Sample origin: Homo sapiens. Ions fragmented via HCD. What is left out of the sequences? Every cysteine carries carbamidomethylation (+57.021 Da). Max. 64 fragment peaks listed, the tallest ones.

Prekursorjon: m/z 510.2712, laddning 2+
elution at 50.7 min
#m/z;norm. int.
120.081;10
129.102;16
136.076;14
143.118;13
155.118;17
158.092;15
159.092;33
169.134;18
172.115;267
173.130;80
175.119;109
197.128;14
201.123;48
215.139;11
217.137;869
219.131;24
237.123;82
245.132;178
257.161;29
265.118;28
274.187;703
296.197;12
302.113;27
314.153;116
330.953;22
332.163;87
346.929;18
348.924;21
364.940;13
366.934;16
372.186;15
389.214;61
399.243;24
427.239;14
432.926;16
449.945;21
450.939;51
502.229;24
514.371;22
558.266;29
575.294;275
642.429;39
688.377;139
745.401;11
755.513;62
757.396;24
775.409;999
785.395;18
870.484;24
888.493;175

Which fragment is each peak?
m/z 175.119: y1
m/z 274.187: y2
m/z 389.214: y3
m/z 575.294: y4
m/z 688.377: y5
m/z 775.409: y6
m/z 888.493: y7
m/z 245.132: b2
m/z 332.163: b3
m/z 158.092: y1-NH3
m/z 257.161: y2-NH3
m/z 372.186: y3-NH3
m/z 558.266: y4-NH3
m/z 757.396: y6-H2O
m/z 870.484: y7-H2O
m/z 314.153: b3-H2O
m/z 427.239: b4-H2O
m/z 217.137: a2
m/z 173.130: internal-LS-CO
m/z 201.123: internal-LS
m/z 302.113: internal-WD
m/z 502.229: internal-SIWD
m/z 159.092: imm. W

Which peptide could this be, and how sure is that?
* MLSIWDVR (99%)

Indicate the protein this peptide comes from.
Nucleoporin Nup43 (NUP43, Q8NFH3), residues 241 to 248.

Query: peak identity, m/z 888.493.
m/z 888.493 corresponds to y7, i.e. the last 7 residues (LSIWDVR), charge 1+.